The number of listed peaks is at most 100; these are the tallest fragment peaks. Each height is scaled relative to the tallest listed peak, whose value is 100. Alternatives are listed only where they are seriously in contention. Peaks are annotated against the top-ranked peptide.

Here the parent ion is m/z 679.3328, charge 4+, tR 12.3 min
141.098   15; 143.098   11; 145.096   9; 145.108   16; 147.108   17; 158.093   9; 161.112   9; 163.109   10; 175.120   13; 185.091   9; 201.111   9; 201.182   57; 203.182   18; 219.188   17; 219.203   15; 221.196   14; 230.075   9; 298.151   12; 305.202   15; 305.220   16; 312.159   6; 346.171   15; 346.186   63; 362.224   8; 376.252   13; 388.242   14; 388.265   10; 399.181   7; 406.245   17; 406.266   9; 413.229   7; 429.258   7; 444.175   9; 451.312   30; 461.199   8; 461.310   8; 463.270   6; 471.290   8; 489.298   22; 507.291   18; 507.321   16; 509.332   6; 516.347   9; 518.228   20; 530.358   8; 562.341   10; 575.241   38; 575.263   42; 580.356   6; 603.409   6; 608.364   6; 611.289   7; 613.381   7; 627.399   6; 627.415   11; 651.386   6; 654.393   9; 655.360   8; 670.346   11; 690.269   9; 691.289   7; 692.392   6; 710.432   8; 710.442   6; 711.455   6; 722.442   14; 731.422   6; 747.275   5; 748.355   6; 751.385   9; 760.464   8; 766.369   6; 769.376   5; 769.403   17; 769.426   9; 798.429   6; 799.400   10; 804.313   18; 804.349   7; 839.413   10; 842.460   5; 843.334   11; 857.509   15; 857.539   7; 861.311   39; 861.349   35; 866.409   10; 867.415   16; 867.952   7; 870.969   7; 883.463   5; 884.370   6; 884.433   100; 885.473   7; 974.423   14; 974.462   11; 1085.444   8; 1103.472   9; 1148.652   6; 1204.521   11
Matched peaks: {"175.120": "y1", "346.186": "y4", "518.228": "y6", "575.263": "y7", "690.269": "y8", "804.313": "y10", "861.349": "y11", "974.423": "y12", "1103.472": "y13", "1204.521": "y14", "406.266": "b1", "769.403": "b4", "884.433": "b5", "870.969": "b10^2", "158.093": "y1-NH3", "444.175": "y5-NH3", "843.334": "y11-H2O", "1085.444": "y13-H2O", "489.298": "b2-H2O", "751.385": "b4-H2O", "866.409": "b5-H2O", "627.415": "internal-PPK[iTRAQ8plex]", "857.509": "internal-PPK[iTRAQ8plex]TE"}
Interpretation: [iTRAQ8plex]-TTFDDPPK[iTRAQ8plex]TEIGGGDGGDGGGR - confident
Mass error: -14.1 ppm; Matched intensity: 36%; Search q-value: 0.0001; Precursor neutral mass: 2713.302 Da; Order taken from the database: T2-D4, P6-K8, G17-D18

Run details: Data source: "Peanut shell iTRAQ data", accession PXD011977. The material is from Arachis hypogaea. The protein sample was treated with trypsin for digestion. Recorded on TripleTOF 5600.